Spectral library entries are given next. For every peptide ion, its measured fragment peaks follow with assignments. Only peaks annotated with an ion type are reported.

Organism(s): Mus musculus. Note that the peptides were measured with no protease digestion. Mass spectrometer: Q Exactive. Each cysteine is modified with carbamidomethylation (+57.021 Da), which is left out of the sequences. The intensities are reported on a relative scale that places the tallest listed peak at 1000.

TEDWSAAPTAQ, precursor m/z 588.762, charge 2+
(101.071 213) [immonium Q]
(102.055 203) [immonium E]
(130.050 658) [y1-NH3]
(147.076 1000) [y1]
(201.086 113) [y2-NH3]
(203.102 125) [a2]
(213.086 107) [b2-H2O]
(218.113 260) [y2]
(231.097 137) [b2]
(252.133 127) [APT-H2O internal]
(270.144 126) [APT internal]
(346.122 130) [b3]
(416.214 436) [y4]
(487.250 219) [y5]
Estimated probability: 0.99